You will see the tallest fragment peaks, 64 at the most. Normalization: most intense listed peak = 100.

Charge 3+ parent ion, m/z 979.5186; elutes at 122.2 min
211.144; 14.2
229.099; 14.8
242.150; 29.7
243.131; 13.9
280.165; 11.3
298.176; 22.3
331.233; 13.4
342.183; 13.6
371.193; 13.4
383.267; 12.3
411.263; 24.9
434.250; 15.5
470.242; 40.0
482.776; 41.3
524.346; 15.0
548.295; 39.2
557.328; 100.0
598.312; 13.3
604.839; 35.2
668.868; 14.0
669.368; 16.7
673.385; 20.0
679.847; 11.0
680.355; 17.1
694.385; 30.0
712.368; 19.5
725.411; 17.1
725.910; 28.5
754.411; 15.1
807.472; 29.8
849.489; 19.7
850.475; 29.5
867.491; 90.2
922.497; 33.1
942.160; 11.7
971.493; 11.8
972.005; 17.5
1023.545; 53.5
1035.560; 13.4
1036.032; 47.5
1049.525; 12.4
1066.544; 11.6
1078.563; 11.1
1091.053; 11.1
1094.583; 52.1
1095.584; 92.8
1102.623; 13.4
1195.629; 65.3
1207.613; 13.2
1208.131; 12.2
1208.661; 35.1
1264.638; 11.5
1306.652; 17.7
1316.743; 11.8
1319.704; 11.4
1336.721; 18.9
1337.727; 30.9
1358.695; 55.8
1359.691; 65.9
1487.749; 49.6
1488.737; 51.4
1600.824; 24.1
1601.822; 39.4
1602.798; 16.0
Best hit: PISLLNTQPMLQLEYTATDLHPEALK [low, 40%] / IPSLLNTQPMLQLEYTATDLHPEALK [very low, 30%]
The order of two neighbouring residues is in doubt.
Precursor neutral mass: 2935.534 Da
Fragment annotation under the best match: 211.14: b2, 229.10: internal-PM, 242.15: internal-LQ, 243.13: internal-LE, 280.17: b3-H2O, 298.18: b3, 331.23: y3, 342.18: internal-PML, 371.19: internal-QLE, 383.27: a4, 411.26: b4, 470.24: internal-QPML, 524.35: b5, 557.33: y5, 598.31: y11²⁺, 679.85: y12²⁺, 680.36: y12²⁺+i, 694.39: y6, 712.37: internal-PMLQLE, 807.47: y7, 849.49: b8-H2O, 850.48: b8-NH3, 867.49: b8, 922.50: y8, 1023.55: y9, 1078.56: b10-NH3, 1091.05: y19-NH3²⁺, 1094.58: y10, 1095.58: b10, 1195.63: y11, 1208.66: b11, 1319.70: b12-NH3, 1336.72: b12, 1358.70: y12, 1359.69: y12+i, 1487.75: y13, 1600.82: y14, 1601.82: y14+i

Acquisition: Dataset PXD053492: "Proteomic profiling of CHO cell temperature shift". This one is from Cricetulus griseus. Sample details: strain: CHO-K1 (monoclonal antibody producing); material: cells; medium: SFM-II; treatment: 37 °C (no shift). Digested with trypsin. Mass spectrometer: Orbitrap Eclipse. Fragmentation method: HCD.